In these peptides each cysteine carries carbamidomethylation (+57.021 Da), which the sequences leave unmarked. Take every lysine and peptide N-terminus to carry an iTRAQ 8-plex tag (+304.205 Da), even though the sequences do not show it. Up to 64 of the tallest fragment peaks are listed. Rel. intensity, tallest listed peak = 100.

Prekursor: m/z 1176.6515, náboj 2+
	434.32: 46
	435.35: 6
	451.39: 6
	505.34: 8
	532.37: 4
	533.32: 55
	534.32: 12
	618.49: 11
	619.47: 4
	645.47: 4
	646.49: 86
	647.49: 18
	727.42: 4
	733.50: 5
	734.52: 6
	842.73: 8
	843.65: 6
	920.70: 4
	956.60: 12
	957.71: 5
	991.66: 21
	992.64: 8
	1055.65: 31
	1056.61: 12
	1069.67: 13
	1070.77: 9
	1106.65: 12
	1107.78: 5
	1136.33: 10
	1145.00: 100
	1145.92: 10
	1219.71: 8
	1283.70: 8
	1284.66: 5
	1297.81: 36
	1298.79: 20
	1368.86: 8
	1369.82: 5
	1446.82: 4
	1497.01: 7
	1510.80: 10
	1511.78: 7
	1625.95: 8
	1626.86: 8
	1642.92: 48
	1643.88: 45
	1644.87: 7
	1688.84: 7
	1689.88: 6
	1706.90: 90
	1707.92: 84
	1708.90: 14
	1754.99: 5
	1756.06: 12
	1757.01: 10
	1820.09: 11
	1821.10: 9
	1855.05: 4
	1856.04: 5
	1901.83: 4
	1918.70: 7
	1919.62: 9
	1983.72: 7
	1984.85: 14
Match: EVIPVNILDAQEEM[+15.9949]K
Est. probability: 99%
Theoretical neutral mass: 2351.2868 Da
Bond coverage: 12 of 14
Neutral mass: 2351.288 Da
Interpreted peaks: 434.32 (b1) | 435.35 (b1+i) | 451.39 (y1) | 505.34 (a2) | 533.32 (b2) | 534.32 (b2+i) | 618.49 (a3) | 646.49 (b3) | 647.49 (b3+i) | 727.42 (y3) | 842.73 (b5) | 956.60 (b6) | 957.71 (b6+i) | 1055.65 (y6) | 1056.61 (y6+i) | 1069.67 (b7) | 1070.77 (b7+i) | 1283.70 (y8) | 1284.66 (y8+i) | 1297.81 (b9) | 1298.79 (b9+i) | 1368.86 (b10) | 1369.82 (b10+i) | 1497.01 (b11) | 1510.80 (y10) | 1511.78 (y10+i) | 1625.95 (b12) | 1626.86 (b12+i) | 1688.84 (y12-H2O) | 1706.90 (y12) | 1707.92 (y12+i) | 1754.99 (b13) | 1820.09 (y13) | 1821.10 (y13+i)

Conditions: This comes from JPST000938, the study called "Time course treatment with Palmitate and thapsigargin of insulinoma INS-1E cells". The sample was prepared from Rattus rattus. Sample conditions: material: INS-1E insulinoma cells; strain: INS-1E. Digestion enzyme: trypsin. The fragmentation method was CID, and the measurements were made on LTQ Orbitrap Velos. Fragment masses are of low resolution, good to about 0.5 m/z.